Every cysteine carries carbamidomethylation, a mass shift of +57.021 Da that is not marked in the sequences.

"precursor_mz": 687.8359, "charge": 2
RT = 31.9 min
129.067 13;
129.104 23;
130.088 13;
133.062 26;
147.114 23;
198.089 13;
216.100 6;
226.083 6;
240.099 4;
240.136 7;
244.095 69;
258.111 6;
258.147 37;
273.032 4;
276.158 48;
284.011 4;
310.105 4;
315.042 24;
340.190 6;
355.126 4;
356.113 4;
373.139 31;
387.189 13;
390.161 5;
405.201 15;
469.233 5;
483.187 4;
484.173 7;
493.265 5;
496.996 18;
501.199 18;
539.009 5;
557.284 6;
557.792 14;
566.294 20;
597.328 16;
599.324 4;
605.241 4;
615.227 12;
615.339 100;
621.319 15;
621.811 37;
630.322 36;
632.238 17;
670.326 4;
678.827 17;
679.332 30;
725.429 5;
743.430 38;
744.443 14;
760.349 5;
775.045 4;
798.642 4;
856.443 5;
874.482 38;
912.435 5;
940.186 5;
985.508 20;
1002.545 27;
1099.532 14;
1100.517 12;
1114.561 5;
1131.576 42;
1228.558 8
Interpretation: N(+0.98)QEQMKPLEEK (strong) / NQ(+0.98)EQMKPLEEK (very weak)
Too few site-determining ions to place the modification firmly.
Theoretical neutral mass: 1373.6497 Da | Intensity explained: 79% | Protein: 26S proteasome regulatory subunit 4 (PSMC1, P62191) | Order not fixed by the main ion series: P7-L8
What each peak is (best match): y1-18 = 129.104; y1-17 = 130.088; y1 = 147.114; a2 = 216.100; b2-18 = 226.083; internal QE-18 = 240.099; b2 = 244.095; internal QE = 258.111; y2-18 = 258.147; y2 = 276.158; internal PLE = 340.190; b3-18 = 355.126; b3-17 = 356.113; b3 = 373.139; y3-18 = 387.189; y3 = 405.201; internal PLEE = 469.233; b4-18 = 483.187; b4-17 = 484.173; y8-17^2+ = 493.265; b4 = 501.199; y9-18^2+ = 557.284; y9^2+ = 566.294; y5-18 = 597.328; y5 = 615.339; y10-18^2+ = 621.319; y10-17^2+ = 621.811; y10^2+ = 630.322; b5 = 632.238; parent-18^2+ = 678.827; parent-17^2+ = 679.332; y6-18 = 725.429; y6 = 743.430; y7 = 874.482; y8-17 = 985.508; y8 = 1002.545; b9 = 1099.532; y9-17 = 1114.561; y9 = 1131.576; b10 = 1228.558

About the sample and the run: Organism(s): Homo sapiens. Digestion of the proteins employed trypsin. The method of fragmentation was HCD.